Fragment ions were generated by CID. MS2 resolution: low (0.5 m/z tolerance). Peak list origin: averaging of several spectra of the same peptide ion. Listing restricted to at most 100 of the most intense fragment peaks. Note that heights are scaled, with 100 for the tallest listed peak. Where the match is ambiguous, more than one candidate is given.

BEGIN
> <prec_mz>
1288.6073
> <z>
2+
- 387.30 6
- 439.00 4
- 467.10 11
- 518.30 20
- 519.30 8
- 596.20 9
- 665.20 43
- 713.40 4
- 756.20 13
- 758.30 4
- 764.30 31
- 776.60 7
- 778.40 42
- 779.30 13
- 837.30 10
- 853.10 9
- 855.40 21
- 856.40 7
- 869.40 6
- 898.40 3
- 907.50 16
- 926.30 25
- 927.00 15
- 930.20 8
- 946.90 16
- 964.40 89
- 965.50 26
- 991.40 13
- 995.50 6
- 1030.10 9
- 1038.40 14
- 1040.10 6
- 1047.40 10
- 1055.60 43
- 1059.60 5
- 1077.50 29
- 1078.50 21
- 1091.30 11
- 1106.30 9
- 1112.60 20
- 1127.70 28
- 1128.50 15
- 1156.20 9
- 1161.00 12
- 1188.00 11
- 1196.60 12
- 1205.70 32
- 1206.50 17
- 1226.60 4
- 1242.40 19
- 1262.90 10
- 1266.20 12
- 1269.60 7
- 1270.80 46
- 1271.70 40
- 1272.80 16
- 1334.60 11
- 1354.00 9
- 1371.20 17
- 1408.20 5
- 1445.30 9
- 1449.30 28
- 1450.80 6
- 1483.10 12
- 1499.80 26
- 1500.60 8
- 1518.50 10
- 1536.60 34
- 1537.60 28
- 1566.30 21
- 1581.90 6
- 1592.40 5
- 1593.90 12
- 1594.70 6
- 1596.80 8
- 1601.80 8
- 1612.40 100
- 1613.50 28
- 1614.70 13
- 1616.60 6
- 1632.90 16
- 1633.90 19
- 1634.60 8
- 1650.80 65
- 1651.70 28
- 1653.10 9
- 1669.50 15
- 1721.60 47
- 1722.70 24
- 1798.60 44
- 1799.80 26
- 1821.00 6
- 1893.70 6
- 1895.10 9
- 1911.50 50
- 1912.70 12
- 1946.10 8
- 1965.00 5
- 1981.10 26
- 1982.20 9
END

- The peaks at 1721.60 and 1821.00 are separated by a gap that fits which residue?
  The two peaks differ by 99.40; this matches valine (V), residue mass 99.07.

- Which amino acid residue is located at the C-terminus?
  Lysine (K)

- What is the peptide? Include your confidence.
  Q[Gln->pyro-Glu]ELIEC[Carbamidomethyl]VANSDEQLGELFLEEK (0.99)

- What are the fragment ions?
  439.00 = a4; 467.10 = b4; 518.30 = y4; 519.30 = y4 iso1; 596.20 = b5; 665.20 = y5; 756.20 = b6; 778.40 = y6; 779.30 = y6 iso1; 837.30 = b7-H2O; 855.40 = b7; 856.40 = b7 iso1; 898.40 = a8; 907.50 = y7; 926.30 = b8; 964.40 = y8; 965.50 = y8 iso1; 1055.60 = y18^2+; 1059.60 = y9-H2O; 1077.50 = y9; 1078.50 = y9 iso1; 1205.70 = y10; 1206.50 = y10 iso1; 1242.40 = b11; 1334.60 = y11; 1536.60 = y13; 1537.60 = y13 iso1; 1612.40 = b14; 1613.50 = b14 iso1; 1650.80 = y14; 1669.50 = b15; 1721.60 = y15; 1722.70 = y15 iso1; 1798.60 = b16; 1821.00 = y16; 1893.70 = b17-H2O; 1911.50 = b17; 1912.70 = b17 iso1

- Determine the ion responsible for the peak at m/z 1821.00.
  That peak, m/z 1821.00, is y16: the last 16 residues (VANSDEQLGELFLEEK), charge 1+.

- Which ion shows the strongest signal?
  The ion at m/z 1612.40 is b14, corresponding to the first 14 residues (QELIECVANSDEQL), charge 1+.

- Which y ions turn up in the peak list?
  y4, y5, y6, y7, y8, y9, y10, y11, y13, y14, y15, y16 and y18.

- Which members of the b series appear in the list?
  b4, b5, b6, b7, b8, b11, b14, b15, b16 and b17.